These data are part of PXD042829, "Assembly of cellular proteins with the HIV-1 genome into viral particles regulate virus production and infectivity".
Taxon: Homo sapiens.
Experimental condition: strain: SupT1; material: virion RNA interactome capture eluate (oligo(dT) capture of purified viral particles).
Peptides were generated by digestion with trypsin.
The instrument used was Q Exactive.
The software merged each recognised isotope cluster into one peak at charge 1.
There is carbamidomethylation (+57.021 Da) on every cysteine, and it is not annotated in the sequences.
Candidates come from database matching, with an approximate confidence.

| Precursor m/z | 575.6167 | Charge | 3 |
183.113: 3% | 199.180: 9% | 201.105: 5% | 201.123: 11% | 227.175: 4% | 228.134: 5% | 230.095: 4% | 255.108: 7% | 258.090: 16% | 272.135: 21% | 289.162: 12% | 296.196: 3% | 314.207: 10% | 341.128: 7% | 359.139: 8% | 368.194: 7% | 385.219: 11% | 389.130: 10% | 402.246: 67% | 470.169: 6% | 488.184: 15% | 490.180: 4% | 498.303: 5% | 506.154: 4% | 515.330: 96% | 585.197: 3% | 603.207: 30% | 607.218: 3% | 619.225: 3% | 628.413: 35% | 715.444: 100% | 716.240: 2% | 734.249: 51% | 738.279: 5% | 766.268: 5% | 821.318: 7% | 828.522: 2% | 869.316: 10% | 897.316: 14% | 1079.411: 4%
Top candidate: MPCTEDYLSLILNR
Reliability: very high
Formula: C74H121N19O24S2
Cleavages seen: 10 of 13
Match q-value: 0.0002
Precursor neutral mass: 1723.828 Da
Identified fragments: 289.162 is y2; 402.246 is y3; 515.330 is y4; 628.413 is y5; 715.444 is y6; 828.522 is y7; 389.130 is b3; 490.180 is b4; 619.225 is b5; 734.249 is b6; 897.316 is b7; 272.135 is y2-17; 385.219 is y3-17; 498.303 is y4-17; 716.240 is b6-18; 1079.411 is b9-18; 201.105 is a2; 869.316 is a7; 183.113 is internal-LS-18; 199.180 is internal-LI-28; 201.123 is internal-LS; 227.175 is internal-LI; 228.134 is internal-LN; 230.095 is internal-PC-28; 258.090 is internal-PC; 296.196 is internal-LSL-18; 314.207 is internal-LSL; 341.128 is internal-PCT-18; 359.139 is internal-PCT; 488.184 is internal-PCTE; 506.154 is internal-CTED; 603.207 is internal-PCTED; 766.268 is internal-PCTEDY